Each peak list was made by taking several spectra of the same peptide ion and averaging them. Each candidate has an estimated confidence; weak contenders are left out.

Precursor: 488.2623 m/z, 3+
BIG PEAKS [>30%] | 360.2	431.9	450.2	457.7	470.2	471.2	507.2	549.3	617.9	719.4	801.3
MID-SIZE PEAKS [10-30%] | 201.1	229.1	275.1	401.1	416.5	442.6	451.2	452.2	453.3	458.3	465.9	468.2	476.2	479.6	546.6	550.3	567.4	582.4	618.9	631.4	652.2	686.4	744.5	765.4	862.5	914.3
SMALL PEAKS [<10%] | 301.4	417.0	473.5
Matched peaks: 201.1 = a2 | 229.1 = b2 | 360.2 = y6(2+) | 417.0 = y7(2+) | 450.2 = y3 | 451.2 = y3 iso1 | 457.7 = b9(2+) | 473.5 = y8(2+) | 507.2 = b10(2+) | 549.3 = y4 | 550.3 = y4 iso1 | 582.4 = y10(2+) | 617.9 = y11(2+) | 631.4 = b6 | 719.4 = y6 | 744.5 = b7
Call: DLAAFLLGIVC(+57.02)DR
Assignment confidence: very high
Modified residues: carbamidomethylation on C11
Share of listed intensity explained: 49%
Cleavages seen: 7 of 12
Protein: SAGA complex/transcription factor TFIID complex subunit Taf6 (taf6, O74462)
Protein's organism: Schizosaccharomyces pombe
Residues the ladder does not order: D1-L2, A4-F5, G8-I9, C11-R13

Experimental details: organism=Schizosaccharomyces pombe. Acquired with CID fragmentation. Fragment tolerance: 0.5 m/z.